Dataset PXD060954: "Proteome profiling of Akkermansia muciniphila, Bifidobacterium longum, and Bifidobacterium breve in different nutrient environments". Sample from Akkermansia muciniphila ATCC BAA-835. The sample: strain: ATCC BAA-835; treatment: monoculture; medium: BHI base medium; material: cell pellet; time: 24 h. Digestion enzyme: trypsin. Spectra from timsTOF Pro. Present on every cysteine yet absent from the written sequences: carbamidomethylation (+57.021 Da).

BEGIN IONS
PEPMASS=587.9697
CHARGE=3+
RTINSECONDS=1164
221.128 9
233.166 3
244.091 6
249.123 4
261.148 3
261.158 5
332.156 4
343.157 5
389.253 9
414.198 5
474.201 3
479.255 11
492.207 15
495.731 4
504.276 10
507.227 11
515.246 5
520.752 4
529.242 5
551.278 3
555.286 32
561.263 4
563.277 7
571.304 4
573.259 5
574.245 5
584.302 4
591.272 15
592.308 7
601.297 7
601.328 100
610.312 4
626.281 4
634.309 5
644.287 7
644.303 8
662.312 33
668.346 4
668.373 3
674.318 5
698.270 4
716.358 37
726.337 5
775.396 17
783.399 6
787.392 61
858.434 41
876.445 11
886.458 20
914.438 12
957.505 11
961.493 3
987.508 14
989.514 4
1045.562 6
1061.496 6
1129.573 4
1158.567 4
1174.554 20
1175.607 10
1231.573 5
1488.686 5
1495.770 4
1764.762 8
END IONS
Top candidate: TFDQVAITVADPDTIR [0.99]
Modified residues: none | Chemical formula: C77H124N20O27 | Calculated monoisotopic mass: 1760.8945 Da | Mass error: -4.1 ppm | Backbone bonds with an ion: 11 of 15 | Source protein: DNA-directed RNA polymerase subunit beta' (rpoC, B2UQY1) | Order not fixed by the main ion series: T1-F2, D3-Q4, T14-R16
Annotation: y(3) (389.25), y(4) (504.28), y(5) (601.33), y(6) (716.36), y(7) (787.39), y(8) (886.46), y(9) (987.51), b(2) (249.12), b(4) (492.21), b(5) (591.27), b(6) (662.31), b(7) (775.40), b(8) (876.45), y(5)-NH3 (584.30), y(14)-H2O (1495.77), b(4)-H2O (474.20), b(5)-H2O (573.26), b(5)-NH3 (574.25), b(6)-H2O (644.30), b(8)-H2O (858.43), b(9)-H2O (957.51), a(2) (221.13), a(5) (563.28), int DQ (244.09), int DQVA (414.20)
Probably mixed in: FLMDIPPADR/2 at m/z 587.80, with b(2) (261.16), b(4) (507.23), y(5) (555.29), y(6) (668.37), y(7) (783.40), y(8) (914.44)